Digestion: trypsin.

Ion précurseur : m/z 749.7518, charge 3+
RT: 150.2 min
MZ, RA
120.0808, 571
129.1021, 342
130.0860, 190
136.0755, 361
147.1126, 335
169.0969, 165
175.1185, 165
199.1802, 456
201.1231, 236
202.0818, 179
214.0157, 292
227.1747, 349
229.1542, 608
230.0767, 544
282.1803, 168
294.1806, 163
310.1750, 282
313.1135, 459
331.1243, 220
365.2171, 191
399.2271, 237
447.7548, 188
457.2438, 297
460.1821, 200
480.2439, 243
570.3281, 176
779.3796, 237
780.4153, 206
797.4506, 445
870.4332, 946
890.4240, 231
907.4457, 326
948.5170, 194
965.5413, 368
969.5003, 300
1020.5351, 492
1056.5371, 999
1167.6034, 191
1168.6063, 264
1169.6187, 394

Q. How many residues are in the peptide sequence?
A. Residues: 20.

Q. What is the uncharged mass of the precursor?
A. Neutral mass = 3 × (m/z − 1.00728) = 2246.234 Da.

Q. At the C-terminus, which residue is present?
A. The residue is lysine (K).

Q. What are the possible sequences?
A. ILTLNNQPALISVGNELFYK
Confidence: 99%

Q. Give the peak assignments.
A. {"y9": 1056.5371, "y7": 870.4332, "immonium F": 120.0808, "a2": 199.1802, "b7": 797.4506, "y10": 1169.6187, "b9": 965.5413, "immonium Y": 136.0755, "b2": 227.1747, "y1-H2O": 129.1021, "y1": 147.1126, "y8": 969.5003, "y3": 457.2438, "y2": 310.1750, "internal-IS": 201.1231, "b9-NH3": 948.5170, "y1-NH3": 130.0860, "y4": 570.3281, "internal-PAL": 282.1803, "internal-PA": 169.0969}